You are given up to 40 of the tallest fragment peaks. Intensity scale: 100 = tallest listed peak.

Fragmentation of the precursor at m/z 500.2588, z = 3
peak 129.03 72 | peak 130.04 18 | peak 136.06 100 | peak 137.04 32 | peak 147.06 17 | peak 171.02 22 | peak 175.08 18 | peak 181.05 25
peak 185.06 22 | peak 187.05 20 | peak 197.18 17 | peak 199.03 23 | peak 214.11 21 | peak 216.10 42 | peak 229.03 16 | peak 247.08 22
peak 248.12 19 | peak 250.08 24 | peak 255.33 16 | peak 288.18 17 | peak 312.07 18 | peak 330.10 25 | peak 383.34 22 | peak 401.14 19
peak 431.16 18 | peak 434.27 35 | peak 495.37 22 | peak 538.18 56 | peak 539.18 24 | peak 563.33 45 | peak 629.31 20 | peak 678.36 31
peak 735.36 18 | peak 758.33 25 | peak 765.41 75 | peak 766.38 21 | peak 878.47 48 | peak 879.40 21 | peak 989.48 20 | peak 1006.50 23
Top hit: TNNYQLSDELR[Label:13C(6)15N(4)]K[Label:13C(6)15N(2)] (secure)
Elemental formula: C50[13C]12H101N13[15N]6O23; Theoretical neutral mass: 1497.7542 Da; Precursor error: +0.2 ppm; Bond coverage: 8 of 11; Taxon: Homo sapiens
Marked peaks:
ion	m/z
imm(Y)	136.06
b2-NH3	199.03
b2	216.10
b4^2	247.08
b3-H2O	312.07
b3	330.10
y6^2	383.34
y3	434.27
y4	563.33
y5	678.36
y6	765.41
y6+i	766.38
y7	878.47
y7+i	879.40
y8-NH3	989.48
y8	1006.50

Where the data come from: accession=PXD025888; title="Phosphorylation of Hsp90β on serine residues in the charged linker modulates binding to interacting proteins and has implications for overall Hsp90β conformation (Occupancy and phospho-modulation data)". Sampled organism(s): Homo sapiens. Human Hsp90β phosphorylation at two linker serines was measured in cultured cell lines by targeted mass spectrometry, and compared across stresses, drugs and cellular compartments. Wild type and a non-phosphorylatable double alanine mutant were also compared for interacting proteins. Recorded on Orbitrap Fusion. Fragment m/z values are accurate only to about 0.5.